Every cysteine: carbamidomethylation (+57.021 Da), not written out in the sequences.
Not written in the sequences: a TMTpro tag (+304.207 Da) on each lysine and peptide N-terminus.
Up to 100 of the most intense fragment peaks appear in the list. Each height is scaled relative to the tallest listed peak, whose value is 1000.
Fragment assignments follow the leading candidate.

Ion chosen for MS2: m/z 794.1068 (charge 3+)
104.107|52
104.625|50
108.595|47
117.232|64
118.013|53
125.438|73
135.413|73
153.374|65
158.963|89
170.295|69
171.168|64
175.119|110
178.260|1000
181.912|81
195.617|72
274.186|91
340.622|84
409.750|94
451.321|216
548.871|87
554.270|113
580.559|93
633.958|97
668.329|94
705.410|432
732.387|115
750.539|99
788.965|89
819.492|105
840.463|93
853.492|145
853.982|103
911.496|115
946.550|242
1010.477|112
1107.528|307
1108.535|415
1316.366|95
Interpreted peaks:
- 175.119: y1 +R
- 274.186: y2 +V
- 732.387: y6
- 1010.477: y8 +YD
- 1107.528: y9 +P
- 554.270: y9++
- 705.410: b4
- 946.550: b7 +IAG
- 1108.535: y9 iso1
First choice: ALSEIAGITLPYDTLDQ(deam)VR (good)
Modifications: deamidation on Q17
Precursor error: +5.4 ppm
Intensity explained: 36%
Bonds covered: 7 of 18
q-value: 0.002
Protein: NADH-ubiquinone oxidoreductase 75 kDa subunit, mitochondrial (Ndufs1, Q91VD9)
Precursor neutral mass: 2379.299 Da
Residues whose order the peaks leave open: A1-E4, I5-G7, I8-L10, Y12-D13, T14-Q17

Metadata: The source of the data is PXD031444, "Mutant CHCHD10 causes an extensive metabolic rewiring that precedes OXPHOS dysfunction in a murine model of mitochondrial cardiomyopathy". Taxonomy: Mus musculus. Sample details: material: heart. The peptides come from proteins digested with trypsin. Instrument: Orbitrap Fusion Lumos; fragmentation: HCD.